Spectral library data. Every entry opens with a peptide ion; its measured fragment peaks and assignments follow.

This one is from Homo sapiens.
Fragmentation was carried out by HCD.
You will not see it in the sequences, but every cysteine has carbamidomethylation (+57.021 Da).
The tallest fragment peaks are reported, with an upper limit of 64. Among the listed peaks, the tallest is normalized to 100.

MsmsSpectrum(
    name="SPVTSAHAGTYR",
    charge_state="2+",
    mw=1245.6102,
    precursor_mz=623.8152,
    mz=[110.073, 117.995, 126.408, 148.240, 157.099, 169.135, 175.121, 185.093, 188.194, 197.131, 225.045, 239.096, 266.152, 280.169, 284.012, 284.163, 295.106, 299.067, 352.681, 367.202, 375.156, 385.213, 482.237, 496.254, 507.978, 525.269, 531.779, 567.295, 571.794, 580.299, 610.935, 614.812, 704.353, 775.389, 862.426, 902.025, 963.475, 1062.558],
    intensity=[10, 3, 2, 3, 38, 6, 10, 36, 3, 5, 7, 26, 10, 5, 17, 28, 16, 5, 6, 7, 4, 20, 36, 23, 7, 8, 31, 30, 7, 38, 5, 26, 69, 35, 56, 7, 100, 30],
    annotation=["imm. H", "", "", "", "a_2", "int(PV-CO)", "y_1", "b_2", "", "int(PV)", "", "", "b_3-H2O", "", "", "b_3", "", "", "y_6^2", "b_4-H2O", "", "b_4", "y_9^2", "y_4", "", "b_6-H2O", "y_10^2", "y_5", "y_11-NH3^2", "y_11^2", "", "parent-H2O^2", "y_6", "y_7", "y_8", "", "y_9", ""]
)
Est. probability: 99%

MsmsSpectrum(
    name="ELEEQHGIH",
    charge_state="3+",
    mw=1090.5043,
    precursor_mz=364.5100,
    mz=[101.071, 102.055, 110.071, 113.071, 120.081, 129.066, 129.102, 130.086, 136.076, 137.116, 141.066, 147.113, 152.107, 156.077, 167.081, 175.119, 195.075, 195.088, 197.128, 213.086, 215.139, 221.103, 225.123, 231.097, 232.124, 240.098, 241.082, 243.133, 249.098, 258.109, 269.161, 271.792, 278.635, 287.148, 287.640, 290.162, 306.119, 308.172, 326.182, 328.667, 343.155, 348.167, 351.669, 360.677, 369.138, 377.156, 391.207, 407.185, 407.679, 416.191, 425.196, 434.176, 463.241, 478.207, 488.189, 506.197, 545.210, 563.220, 573.287, 574.274, 581.232, 648.309, 676.303, 694.307],
    intensity=[11, 38, 94, 3, 5, 22, 10, 4, 6, 4, 11, 5, 3, 92, 4, 8, 6, 8, 100, 5, 22, 8, 9, 7, 10, 3, 11, 3, 6, 4, 6, 3, 4, 11, 21, 7, 3, 13, 28, 3, 7, 10, 28, 6, 3, 3, 5, 16, 13, 54, 12, 3, 19, 6, 3, 5, 3, 12, 3, 7, 3, 4, 5, 4],
    annotation=["imm. Q", "a_1", "imm. H", "", "", "", "", "", "", "", "", "", "", "y_1", "", "", "", "int(HG)", "", "", "a_2", "", "b_2-H2O", "", "y_4^2", "int(EQ-H2O)", "", "b_2", "", "int(EQ)", "y_2", "", "", "", "y_5-NH3^2", "", "", "y_3-H2O", "y_3", "", "", "", "y_6-H2O^2", "y_6^2", "", "", "", "", "", "y_7-H2O^2", "y_7^2", "", "y_4", "", "", "", "", "", "", "y_5-NH3", "", "", "", ""]
)
Est. probability: 99%

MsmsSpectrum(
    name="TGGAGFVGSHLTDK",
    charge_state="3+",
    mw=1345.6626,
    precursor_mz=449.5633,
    mz=[110.072, 113.072, 115.051, 120.081, 129.066, 129.103, 130.087, 131.082, 136.076, 141.066, 147.113, 159.077, 177.103, 186.088, 198.088, 199.181, 205.098, 216.099, 217.099, 219.150, 231.114, 243.110, 251.151, 259.142, 262.140, 276.135, 282.121, 288.135, 305.162, 307.170, 333.157, 345.154, 362.183, 363.025, 363.188, 379.197, 383.277, 387.203, 390.179, 395.205, 404.233, 428.731, 461.253, 467.225, 473.214, 476.273, 494.274, 496.252, 502.265, 530.776, 566.297, 594.805, 595.318, 611.279, 613.332, 623.316, 700.364, 710.349, 739.375, 757.385, 838.444, 856.454, 1003.524, 1060.544],
    intensity=[9, 6, 4, 51, 7, 15, 9, 26, 5, 8, 14, 40, 27, 13, 10, 5, 15, 29, 5, 10, 5, 8, 6, 7, 9, 7, 13, 8, 17, 5, 7, 5, 16, 8, 24, 11, 4, 4, 8, 13, 5, 20, 5, 5, 5, 17, 8, 6, 9, 21, 5, 5, 8, 12, 14, 6, 13, 9, 13, 100, 6, 55, 8, 10],
    annotation=["imm. H", "", "int(GG)", "imm. F", "int(GA)", "y_1-H2O", "y_1-NH3", "a_2", "", "b_2-H2O", "y_1", "b_2", "int(GF-CO)", "int(GGA)", "b_3-H2O", "", "int(GF)", "b_3", "", "", "", "int(GGAG)", "int(HL)", "", "y_2", "int(AGF)", "int(GSH)", "", "", "y_5^2", "int(GAGF)", "", "", "", "y_3", "y_7^2", "", "", "", "int(GSHL)", "", "y_8^2", "", "int(HLTD)", "b_6-H2O", "y_4", "", "", "y_9^2", "y_10^2", "y_11^2", "y_12^2", "y_5-H2O", "", "y_5", "y_13^2", "y_6", "", "y_7-H2O", "y_7", "y_8-H2O", "y_8", "y_9", "y_10"]
)
Est. probability: 99%

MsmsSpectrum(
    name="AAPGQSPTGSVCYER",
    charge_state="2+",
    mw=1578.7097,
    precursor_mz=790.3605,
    mz=[101.071, 115.087, 127.086, 129.102, 133.043, 136.076, 143.081, 147.112, 155.081, 157.097, 172.108, 175.119, 186.087, 188.103, 198.087, 199.071, 199.108, 216.098, 226.119, 244.165, 255.145, 268.129, 273.119, 283.139, 304.160, 325.149, 335.134, 342.176, 352.161, 353.145, 370.171, 466.278, 467.221, 534.740, 569.251, 578.258, 582.832, 586.325, 627.255, 633.282, 710.310, 710.813, 719.324, 726.326, 757.873, 784.425, 813.351, 841.442, 870.371, 966.521, 971.419, 1040.543, 1050.458, 1051.455, 1067.593, 1068.475, 1127.577, 1155.509, 1157.500, 1164.651, 1283.546, 1306.650, 1340.591, 1426.683],
    intensity=[21, 7, 24, 11, 4, 4, 4, 6, 26, 4, 13, 21, 8, 4, 8, 6, 4, 9, 5, 4, 11, 4, 5, 57, 3, 6, 4, 9, 18, 6, 35, 8, 10, 12, 5, 4, 7, 4, 11, 6, 9, 17, 45, 7, 4, 5, 7, 7, 14, 5, 12, 4, 4, 5, 4, 100, 6, 48, 4, 5, 4, 4, 15, 16],
    annotation=["imm. Q", "a_2", "int(PG-CO)", "", "imm. C(cam)", "imm. Y", "b_2", "", "int(PG)", "", "", "y_1", "int(GQ)", "int(QS-CO)", "int(QS-H2O)", "", "int(PT)", "int(QS)", "int(APG)", "", "", "", "int(GQS)", "int(PGQ)", "y_2", "", "", "", "", "", "int(PGQS)", "", "y_3", "y_9^2", "y_10-H2O^2", "y_10^2", "", "", "y_4", "y_11-H2O^2", "y_13-H2O^2", "y_13-NH3^2", "y_13^2", "y_5", "", "", "y_6", "", "y_7", "", "y_8", "", "y_9-H2O", "y_9-NH3", "", "y_9", "", "y_10", "", "", "", "", "y_12", ""]
)
Est. probability: 99%

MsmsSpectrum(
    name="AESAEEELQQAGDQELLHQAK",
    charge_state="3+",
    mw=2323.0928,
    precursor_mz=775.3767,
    mz=[120.082, 129.103, 130.087, 131.082, 136.077, 147.114, 155.083, 159.077, 173.093, 183.150, 199.072, 201.088, 211.145, 213.089, 218.151, 240.100, 240.136, 241.083, 242.151, 257.125, 259.094, 266.126, 270.110, 288.121, 328.201, 329.189, 330.132, 341.149, 346.212, 354.170, 355.171, 357.252, 369.227, 370.127, 388.136, 399.153, 417.167, 483.212, 483.272, 571.325, 596.361, 605.316, 641.284, 660.843, 709.440, 724.870, 747.423, 790.414, 838.489, 919.462, 935.530, 949.513, 966.539, 992.480, 1062.537, 1063.006, 1063.518, 1081.561, 1138.594, 1191.600, 1192.581, 1209.629, 1210.658, 1320.668],
    intensity=[6, 45, 14, 14, 8, 29, 38, 17, 81, 14, 8, 100, 14, 8, 17, 13, 18, 28, 16, 14, 30, 15, 63, 34, 15, 19, 15, 16, 22, 7, 7, 65, 14, 20, 15, 12, 6, 8, 61, 18, 30, 7, 7, 16, 20, 22, 6, 13, 13, 7, 16, 22, 23, 7, 15, 6, 14, 14, 49, 8, 7, 37, 24, 21],
    annotation=["", "y_1-H2O", "y_1-NH3", "int(SA-CO)", "", "y_1", "", "int(SA)", "a_2", "", "", "b_2", "", "", "y_2", "", "", "int(EE-H2O)", "int(LQ)", "int(QQ)", "int(EE)", "int(HQ)", "b_3-H2O", "b_3", "y_3-H2O", "y_3-NH3", "int(AEE)", "b_4-H2O", "y_3", "", "", "", "", "int(EEE-H2O)", "int(EEE)", "", "int(ESAE)", "", "y_4", "", "y_5", "y_11^2", "", "y_12-NH3^2", "y_6", "y_13-NH3^2", "", "", "y_7", "", "", "y_8-NH3", "y_8", "", "", "", "", "y_9", "y_10", "", "", "y_11", "", "y_12-NH3"]
)
Est. probability: 99%

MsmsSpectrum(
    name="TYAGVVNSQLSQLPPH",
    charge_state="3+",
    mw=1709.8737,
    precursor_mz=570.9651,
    mz=[129.102, 136.076, 156.077, 175.119, 216.098, 217.082, 228.134, 237.123, 253.129, 265.118, 329.182, 336.156, 339.683, 350.182, 387.695, 393.178, 396.700, 435.275, 446.215, 451.723, 454.973, 455.279, 463.265, 464.262, 474.235, 492.246, 501.736, 517.270, 551.782, 563.312, 564.315, 565.275, 565.611, 565.937, 573.308, 574.295, 591.320, 605.308, 606.303, 631.323, 632.313, 678.357, 693.357, 705.358, 715.356, 733.360, 762.387, 769.418, 790.902, 791.431, 804.396, 822.400, 868.446, 891.428, 902.444, 903.436, 909.424, 920.444, 980.474, 1006.529, 1033.532, 1097.598, 1103.561, 1248.620],
    intensity=[5, 3, 16, 5, 8, 5, 4, 41, 9, 22, 5, 6, 4, 100, 3, 5, 3, 6, 3, 3, 3, 13, 16, 7, 7, 13, 3, 5, 3, 3, 10, 6, 8, 5, 6, 6, 10, 4, 3, 4, 4, 37, 19, 4, 4, 3, 3, 4, 15, 24, 10, 8, 3, 4, 5, 4, 14, 9, 7, 4, 3, 4, 3, 3],
    annotation=["", "imm. Y", "y_1", "", "int(SQ)", "", "int(AGV)", "a_2", "y_2", "b_2", "int(SQL)", "b_3", "y_6^2", "y_3", "", "b_4", "", "", "", "", "", "", "y_4", "", "b_5-H2O", "b_5", "", "", "y_10-H2O^2", "", "", "", "", "", "b_6-H2O", "y_5-NH3", "b_6", "", "", "", "", "y_6", "", "b_7", "", "", "", "", "", "y_7", "", "", "", "", "b_9-H2O", "", "", "b_9", "", "y_9", "b_10", "", "y_10-NH3", "b_12"]
)
Est. probability: 99%